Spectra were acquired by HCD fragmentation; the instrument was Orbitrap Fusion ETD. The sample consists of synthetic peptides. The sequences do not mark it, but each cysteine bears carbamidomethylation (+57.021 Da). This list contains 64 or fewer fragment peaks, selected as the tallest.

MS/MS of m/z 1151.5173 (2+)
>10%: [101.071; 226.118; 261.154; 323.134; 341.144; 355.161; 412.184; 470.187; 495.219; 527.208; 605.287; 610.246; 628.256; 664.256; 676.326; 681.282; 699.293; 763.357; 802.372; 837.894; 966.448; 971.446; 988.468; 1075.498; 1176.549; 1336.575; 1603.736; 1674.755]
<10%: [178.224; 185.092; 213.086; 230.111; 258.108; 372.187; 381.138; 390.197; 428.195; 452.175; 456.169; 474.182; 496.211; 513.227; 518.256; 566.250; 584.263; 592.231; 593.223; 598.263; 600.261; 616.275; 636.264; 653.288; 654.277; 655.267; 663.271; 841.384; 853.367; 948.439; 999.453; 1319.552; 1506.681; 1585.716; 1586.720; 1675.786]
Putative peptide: DPQEGTAPGICTSPQSASQENK - 99%
Mods: only the fixed ones | Formula: C92H148N28O39S | Error: +0.9 ppm | Intensity explained: 87% | Bond coverage: 18 of 21 | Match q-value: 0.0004 | Neutral mass: 2301.020 Da
Ions assigned: 101.071 immonium Q | 185.092 a2 | 213.086 b2 | 226.118 internal PQ | 230.111 internal GTA | 258.108 internal QE | 261.154 y2 | 323.134 b3-18 | 341.144 b3 | 355.161 internal PQE | 372.187 y3-18 | 390.197 y3 | 412.184 internal PQEG | 428.195 internal PGIC | 452.175 b4-18 | 470.187 b4 | 513.227 internal PQEGT | 518.256 y4 | 527.208 b5 | 584.263 internal PQEGTA | 600.261 a6 | 605.287 y5 | 610.246 b6-18 | 616.275 internal PGICTS | 628.256 b6 | 676.326 y6 | 681.282 b7-18 | 699.293 b7 | 763.357 y7 | 802.372 y15^2 | 837.894 y16^2 | 853.367 b9 | 948.439 b10-18 | 966.448 b10 | 971.446 y9-17 | 988.468 y9 | 1075.498 y10 | 1176.549 y11 | 1319.552 y12-17 | 1336.575 y12 | 1506.681 y14 | 1585.716 y15-18 | 1586.720 y15-17 | 1603.736 y15